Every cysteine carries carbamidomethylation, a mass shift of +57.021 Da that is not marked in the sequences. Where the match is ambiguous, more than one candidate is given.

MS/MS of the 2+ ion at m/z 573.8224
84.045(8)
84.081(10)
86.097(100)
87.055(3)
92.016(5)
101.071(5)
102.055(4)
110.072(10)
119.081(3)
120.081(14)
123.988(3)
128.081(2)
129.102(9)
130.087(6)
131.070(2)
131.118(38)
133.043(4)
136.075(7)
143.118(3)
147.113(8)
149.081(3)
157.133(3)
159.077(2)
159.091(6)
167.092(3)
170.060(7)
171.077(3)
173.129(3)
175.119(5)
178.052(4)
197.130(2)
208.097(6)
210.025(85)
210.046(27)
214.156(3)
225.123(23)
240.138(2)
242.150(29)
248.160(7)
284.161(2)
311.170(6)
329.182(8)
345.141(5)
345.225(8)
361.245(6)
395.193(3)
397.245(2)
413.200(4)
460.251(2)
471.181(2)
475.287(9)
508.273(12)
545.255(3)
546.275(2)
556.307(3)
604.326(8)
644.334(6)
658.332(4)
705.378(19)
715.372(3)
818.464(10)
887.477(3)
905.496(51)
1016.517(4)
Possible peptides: no confident match
Precursor neutral mass: 1145.630 Da

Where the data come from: Organism of origin: Plasmodium berghei anka. The study seeks kinetochore and spindle assembly checkpoint proteins in apicomplexan parasites, which lack most canonical kinetochore components. Tagged candidate proteins in Plasmodium berghei were immunoprecipitated and their interacting partners identified by LC-MS/MS, leading to nine new apicomplexan kinetochore proteins. Experimental condition: strain: ANKA; extract: immunoprecipitation (on-bead digest). Mass spectrometer used: Q Exactive HF.